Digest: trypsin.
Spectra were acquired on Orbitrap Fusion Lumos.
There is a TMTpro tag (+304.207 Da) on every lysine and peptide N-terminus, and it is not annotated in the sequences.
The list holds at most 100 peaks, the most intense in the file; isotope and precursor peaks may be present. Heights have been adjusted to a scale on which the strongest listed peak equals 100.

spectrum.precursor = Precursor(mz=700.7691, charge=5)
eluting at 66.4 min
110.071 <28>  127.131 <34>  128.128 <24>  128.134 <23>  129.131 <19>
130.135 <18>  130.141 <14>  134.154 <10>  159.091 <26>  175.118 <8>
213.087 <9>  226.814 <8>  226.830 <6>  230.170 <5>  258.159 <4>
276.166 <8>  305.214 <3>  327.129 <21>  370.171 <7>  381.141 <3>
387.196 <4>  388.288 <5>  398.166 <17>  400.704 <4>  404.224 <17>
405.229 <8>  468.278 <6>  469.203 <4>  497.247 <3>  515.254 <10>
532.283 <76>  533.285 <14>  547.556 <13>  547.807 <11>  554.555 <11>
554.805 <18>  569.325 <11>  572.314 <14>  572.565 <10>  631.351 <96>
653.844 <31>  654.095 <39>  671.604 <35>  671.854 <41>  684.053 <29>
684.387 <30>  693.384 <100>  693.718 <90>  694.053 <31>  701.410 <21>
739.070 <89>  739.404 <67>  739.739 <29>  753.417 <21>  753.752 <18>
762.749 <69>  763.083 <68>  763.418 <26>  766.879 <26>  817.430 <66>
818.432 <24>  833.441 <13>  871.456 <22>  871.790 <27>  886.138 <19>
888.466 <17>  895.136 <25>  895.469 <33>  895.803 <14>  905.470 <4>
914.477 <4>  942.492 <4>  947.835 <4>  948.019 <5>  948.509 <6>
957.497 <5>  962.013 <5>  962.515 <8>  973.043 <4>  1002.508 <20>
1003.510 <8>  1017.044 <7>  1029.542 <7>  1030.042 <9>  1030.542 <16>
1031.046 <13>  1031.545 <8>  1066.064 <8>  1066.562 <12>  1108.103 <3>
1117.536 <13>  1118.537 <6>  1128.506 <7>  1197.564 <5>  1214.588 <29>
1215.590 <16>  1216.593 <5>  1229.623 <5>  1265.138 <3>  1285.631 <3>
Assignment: YTITFSRDEDKLHAPDNAWVQQTR
Match confidence: almost certain, 99%
Runners-up: none
Modified residues: only the fixed ones
Molecular formula: C143[13C]14H241N39[15N]4O47
Precursor mass error: -1.4 ppm
Cleavages seen: 15 of 23
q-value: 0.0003
Precursor neutral mass: 3498.809 Da
Residues whose order the peaks leave open: I3-D10, K11-L12
Identified fragments:
- 693.384: b12+++
- 631.351: y5
- 693.718: b12+++ M+1
- 739.070: b13+++
- 532.283: y4
- 762.749: b14+++
- 763.083: b14+++ M+1
- 739.404: b13+++ M+1
- 817.430: y6
- 127.131: reporter ion
- 895.469: b18+++ M+1
- 694.053: b12+++ M+2
- 739.739: b13+++ M+2
- 1214.588: y10
- 110.071: H immonium
- 871.790: b17+++ M+1
- 766.879: b10++
- 763.418: b14+++ M+2
- 159.091: W immonium
- 895.136: b18+++
- 818.432: y6 M+1
- 128.128: reporter ion
- 128.134: reporter ion
- 871.456: b17+++
- 327.129: internal-PDN
- 1002.508: y8
- 129.131: reporter ion
- 130.135: reporter ion
- 404.224: y3
- 888.466: y7
- 398.166: internal-APDN
- 1215.590: y10 M+1
- 533.285: y4 M+1
- 895.803: b18+++ M+2
- 130.141: reporter ion
- 1117.536: y9
- 833.441: b16+++
- 569.325: b2
- 134.154: reporter ion
- 515.254: y4-NH3
- 213.087: internal-PD
- 405.229: y3 M+1
- 1003.510: y8 M+1
- 175.118: y1
- 276.166: y2
- 468.278: b1
- 1118.537: y9 M+1
- 1216.593: y10 M+2
- 1197.564: y10-NH3
- 258.159: y2-H2O
- 400.704: y6-NH3++
- 387.196: y3-NH3
- 1285.631: y11
- 1108.103: b13++
- 305.214: cleaved tag